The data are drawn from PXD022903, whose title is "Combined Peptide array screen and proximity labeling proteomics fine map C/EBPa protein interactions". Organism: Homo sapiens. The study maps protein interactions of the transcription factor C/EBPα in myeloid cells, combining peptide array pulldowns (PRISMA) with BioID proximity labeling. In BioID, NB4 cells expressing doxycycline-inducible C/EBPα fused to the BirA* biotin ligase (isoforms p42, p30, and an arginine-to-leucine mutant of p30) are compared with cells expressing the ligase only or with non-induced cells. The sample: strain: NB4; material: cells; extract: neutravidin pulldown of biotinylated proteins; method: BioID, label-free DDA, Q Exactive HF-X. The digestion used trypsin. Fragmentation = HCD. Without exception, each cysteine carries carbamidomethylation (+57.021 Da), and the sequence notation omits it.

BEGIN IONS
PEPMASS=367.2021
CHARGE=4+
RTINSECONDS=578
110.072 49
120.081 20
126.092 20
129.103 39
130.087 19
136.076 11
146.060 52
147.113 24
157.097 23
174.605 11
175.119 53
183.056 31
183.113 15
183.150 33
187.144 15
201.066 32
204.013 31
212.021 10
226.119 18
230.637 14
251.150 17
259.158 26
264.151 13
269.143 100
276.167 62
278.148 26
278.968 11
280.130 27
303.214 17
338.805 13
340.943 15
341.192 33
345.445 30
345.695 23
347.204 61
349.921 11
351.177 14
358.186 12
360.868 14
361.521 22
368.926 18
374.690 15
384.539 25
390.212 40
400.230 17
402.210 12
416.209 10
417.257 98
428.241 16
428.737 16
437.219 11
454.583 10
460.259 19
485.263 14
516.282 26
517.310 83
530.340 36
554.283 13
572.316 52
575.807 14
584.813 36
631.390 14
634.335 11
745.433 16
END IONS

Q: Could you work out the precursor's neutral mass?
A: 1464.779 Da, from (m/z − 1.00728) × 4.

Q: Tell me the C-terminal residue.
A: The residue is arginine (R).

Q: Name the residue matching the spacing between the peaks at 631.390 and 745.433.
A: A gap of 114.043 fits asparagine (N), residue mass 114.043.

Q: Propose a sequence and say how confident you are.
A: {"SPLHGTQNTINKR": 0.99}

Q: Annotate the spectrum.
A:
mz,ion
110.072,immonium H
157.097,a2
175.119,y1
303.214,y2
345.445,y12(4+)
345.695,y12(4+) 13C
390.212,y10(3+)
400.230,y3-NH3
417.257,y3
428.241,y7-H2O(2+)
428.737,y7-NH3(2+)
460.259,y12(3+)
516.282,y9(2+)
530.340,y4
575.807,y10-H2O(2+)
584.813,y10(2+)
631.390,y5
634.335,int(PLHGTQ)
745.433,y6